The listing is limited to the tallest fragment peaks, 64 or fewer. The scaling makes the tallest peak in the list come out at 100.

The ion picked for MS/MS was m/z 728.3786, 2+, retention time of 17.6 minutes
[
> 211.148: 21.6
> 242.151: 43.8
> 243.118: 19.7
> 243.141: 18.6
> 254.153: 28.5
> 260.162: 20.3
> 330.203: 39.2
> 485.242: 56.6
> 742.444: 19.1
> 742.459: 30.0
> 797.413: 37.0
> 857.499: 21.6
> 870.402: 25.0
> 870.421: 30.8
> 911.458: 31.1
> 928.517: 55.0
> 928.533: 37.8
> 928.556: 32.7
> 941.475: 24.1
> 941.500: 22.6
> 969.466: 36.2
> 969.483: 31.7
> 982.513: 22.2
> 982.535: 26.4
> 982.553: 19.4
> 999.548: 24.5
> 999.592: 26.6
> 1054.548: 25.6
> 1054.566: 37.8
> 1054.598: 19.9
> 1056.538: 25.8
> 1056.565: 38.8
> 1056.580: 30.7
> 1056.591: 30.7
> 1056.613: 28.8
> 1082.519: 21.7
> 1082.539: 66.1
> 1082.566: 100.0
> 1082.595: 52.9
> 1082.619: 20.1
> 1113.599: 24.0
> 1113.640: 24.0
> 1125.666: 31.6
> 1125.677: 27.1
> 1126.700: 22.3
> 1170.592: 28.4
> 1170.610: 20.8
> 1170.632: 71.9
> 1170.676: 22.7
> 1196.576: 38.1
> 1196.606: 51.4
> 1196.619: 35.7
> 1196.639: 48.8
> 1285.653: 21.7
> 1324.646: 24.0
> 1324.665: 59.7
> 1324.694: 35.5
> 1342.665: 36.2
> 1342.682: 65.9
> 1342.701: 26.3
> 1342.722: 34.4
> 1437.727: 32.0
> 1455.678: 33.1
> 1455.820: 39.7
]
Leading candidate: IGDGGGAADRVINQI
Probability: 0.99
PTMs: none
Elemental formula: C60H102N20O22
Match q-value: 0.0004
Protein: Transitional endoplasmic reticulum ATPase (VCP, P55072)
Protein positions: 590-604
Organism: Homo sapiens
Residues the ladder does not order: none
Peak identities:
y2-H2O 242.151
y2 260.162
b11^2 485.242
y6 742.459
y7 857.499
b10 870.402
y8 928.517
b11 969.483
y9-NH3 982.535
y9 999.548
a12 1054.566
y10 1056.580
b12 1082.566
y11 1113.599
y12 1170.632
b13 1196.606
y13 1285.653
b14 1324.665
y14 1342.665

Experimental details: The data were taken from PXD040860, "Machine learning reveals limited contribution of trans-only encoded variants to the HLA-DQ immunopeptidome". The sample was obtained from Homo sapiens. Experimental condition: run type: fraction series; strain: IHW09090; material: HLA-homozygous B lymphoblastoid cells; medium: RPMI with 15% fetal bovine serum and sodium pyruvate; extract: HLA-DQ-bound peptides (SPVL3 antibody affinity eluate); fraction: RP-HPLC fraction 20. The peptides were analyzed without enzymatic digestion. The instrument used was TripleTOF 5600.